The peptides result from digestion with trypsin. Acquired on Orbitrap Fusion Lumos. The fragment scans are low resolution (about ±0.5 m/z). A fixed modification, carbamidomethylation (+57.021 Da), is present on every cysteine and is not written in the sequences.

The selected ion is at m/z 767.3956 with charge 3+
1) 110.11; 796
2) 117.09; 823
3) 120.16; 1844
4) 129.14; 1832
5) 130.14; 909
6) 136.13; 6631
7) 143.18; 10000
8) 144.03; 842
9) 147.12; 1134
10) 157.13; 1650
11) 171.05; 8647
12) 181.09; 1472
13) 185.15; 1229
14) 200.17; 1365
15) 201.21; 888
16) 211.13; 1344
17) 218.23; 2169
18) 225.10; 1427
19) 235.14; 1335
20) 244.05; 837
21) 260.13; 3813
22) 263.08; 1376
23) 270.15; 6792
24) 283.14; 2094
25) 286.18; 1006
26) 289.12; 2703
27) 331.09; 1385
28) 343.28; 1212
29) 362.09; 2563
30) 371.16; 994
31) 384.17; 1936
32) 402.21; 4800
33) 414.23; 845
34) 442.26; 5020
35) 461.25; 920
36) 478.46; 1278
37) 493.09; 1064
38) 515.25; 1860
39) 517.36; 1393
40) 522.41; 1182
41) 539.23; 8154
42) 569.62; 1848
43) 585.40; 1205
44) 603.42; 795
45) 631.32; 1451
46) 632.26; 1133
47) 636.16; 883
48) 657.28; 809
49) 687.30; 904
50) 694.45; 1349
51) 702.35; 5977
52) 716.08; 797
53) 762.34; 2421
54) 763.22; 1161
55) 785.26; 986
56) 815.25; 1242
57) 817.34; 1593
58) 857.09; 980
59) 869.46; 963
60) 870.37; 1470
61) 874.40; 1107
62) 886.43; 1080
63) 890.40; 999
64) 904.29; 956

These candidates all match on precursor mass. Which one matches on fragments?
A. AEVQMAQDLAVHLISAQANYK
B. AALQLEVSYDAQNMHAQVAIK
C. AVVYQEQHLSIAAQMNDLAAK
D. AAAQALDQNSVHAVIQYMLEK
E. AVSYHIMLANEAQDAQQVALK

C - AVVYQEQHLSIAAQMNDLAAK.

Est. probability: 99%
Fragment ions: [(110.11, "Imm-H"), (136.13, "Imm-Y"), (143.18, "a2"), (147.12, "y1"), (171.05, "b2"), (218.23, "y2"), (270.15, "b3"), (289.12, "y3"), (402.21, "y4"), (631.32, "y6"), (762.34, "y7"), (763.22, "y7 M+1"), (870.37, "y16^2+"), (890.40, "y8")]